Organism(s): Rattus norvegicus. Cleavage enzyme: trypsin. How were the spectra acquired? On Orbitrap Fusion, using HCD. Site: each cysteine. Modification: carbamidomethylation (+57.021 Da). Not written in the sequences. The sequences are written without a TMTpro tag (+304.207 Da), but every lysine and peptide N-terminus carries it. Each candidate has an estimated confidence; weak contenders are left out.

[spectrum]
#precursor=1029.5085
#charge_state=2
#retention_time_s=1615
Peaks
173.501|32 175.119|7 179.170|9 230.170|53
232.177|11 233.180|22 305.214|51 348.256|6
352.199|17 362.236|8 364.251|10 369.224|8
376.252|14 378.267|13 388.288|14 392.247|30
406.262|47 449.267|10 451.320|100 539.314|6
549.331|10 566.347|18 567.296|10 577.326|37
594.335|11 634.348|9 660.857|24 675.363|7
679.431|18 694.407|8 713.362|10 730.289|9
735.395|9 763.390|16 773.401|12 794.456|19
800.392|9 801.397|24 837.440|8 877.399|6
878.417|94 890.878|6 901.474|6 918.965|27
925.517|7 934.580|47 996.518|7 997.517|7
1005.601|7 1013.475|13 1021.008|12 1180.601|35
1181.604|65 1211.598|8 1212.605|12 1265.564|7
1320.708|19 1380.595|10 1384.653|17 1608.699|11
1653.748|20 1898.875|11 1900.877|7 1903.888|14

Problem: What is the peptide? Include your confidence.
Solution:
- SGQGEDPSSDDLDK 99%

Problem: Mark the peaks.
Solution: 305.214: tag ion | 364.251: a1 | 392.247: b1 | 449.267: b2 | 451.320: y1 | 549.331: a3 | 566.347: y2 | 577.326: b3 | 634.348: b4 | 679.431: y3 | 735.395: a5 | 763.390: b5 | 794.456: y4 | 878.417: b6 | 996.518: y6 | 997.517: y6 isotope | 1180.601: y8

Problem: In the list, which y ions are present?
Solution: y1, y2, y3, y4, y6 and y8.

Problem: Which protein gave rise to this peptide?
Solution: E3 UFM1-protein ligase 1 (Ufl1, B2GV24), residues 745 to 758; number of other genes with the same peptide: 1.

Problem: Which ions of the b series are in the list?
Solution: b1, b2, b3, b4, b5 and b6.

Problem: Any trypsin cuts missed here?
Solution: No missed cleavages.